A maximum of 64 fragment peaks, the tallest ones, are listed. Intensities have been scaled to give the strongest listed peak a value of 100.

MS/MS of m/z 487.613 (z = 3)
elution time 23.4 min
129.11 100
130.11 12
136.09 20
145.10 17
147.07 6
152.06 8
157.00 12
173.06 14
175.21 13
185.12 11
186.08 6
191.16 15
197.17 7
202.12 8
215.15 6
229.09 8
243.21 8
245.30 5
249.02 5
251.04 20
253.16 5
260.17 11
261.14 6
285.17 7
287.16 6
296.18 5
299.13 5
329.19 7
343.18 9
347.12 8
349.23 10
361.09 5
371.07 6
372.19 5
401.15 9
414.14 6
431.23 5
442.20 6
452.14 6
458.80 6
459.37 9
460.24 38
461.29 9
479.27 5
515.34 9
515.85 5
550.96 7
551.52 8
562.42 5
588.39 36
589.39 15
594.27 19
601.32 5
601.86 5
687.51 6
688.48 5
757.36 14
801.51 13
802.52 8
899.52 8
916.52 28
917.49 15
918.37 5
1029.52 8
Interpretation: MKTAIDNVKLTAR
How sure: 99%
Modifications: none; Formula: C62H113N19O19S; Monoisotopic mass: 1459.8181 Da; Intensity explained: 43%; Backbone bonds with an ion: 10 of 12; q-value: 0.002; Stretches of unproven order: M1-K2, T11-A12
Interpreted peaks: y4+ at 460.24, y5+ at 588.39, y8+ at 916.52, y5+ M+1 at 589.39, y8+ M+1 at 917.49, b7-NH3+ at 757.36, y7+ at 801.51, y1+ at 175.21, b2+ at 260.17, y7++ at 401.15, b3-H2O+ at 343.18, y9++ at 515.34, y4+ M+1 at 461.29, y3+ at 347.12, y7+ M+1 at 802.52, y8-NH3+ at 899.52, b2-NH3+ at 243.21, y9+ at 1029.52, y10++ at 550.96, y3-H2O+ at 329.19, y6+ at 687.51, y8++ at 458.80, b4-H2O+ at 414.14, y4-H2O+ at 442.20, y11++ at 601.32, b3+ at 361.09

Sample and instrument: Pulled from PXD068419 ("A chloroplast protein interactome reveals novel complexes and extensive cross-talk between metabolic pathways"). Organism of origin: Chlamydomonas reinhardtii. Cryo-ground cells, digitonin solubilization, anti-FLAG magnetic bead pull-down with 3xFLAG peptide elution, short SDS-PAGE, in-gel trypsin digestion; nanoLC C18 30-min gradient, Orbitrap Fusion Lumos DDA positive mode, HCD ion-trap MS2. The sample: material: cells; genotype: expressing Venus-3xFLAG-tagged chloroplast protein; treatment: anti-FLAG affinity purification; medium: TP medium, air bubbling, 150 umol photons m-2 s-1 light; extract: FLAG pull-down eluate, in-gel tryptic digest. The peptides come from proteins digested with trypsin. MS instrument: Orbitrap Fusion Lumos. Low-resolution MS/MS; allow 0.5 m/z on fragment masses.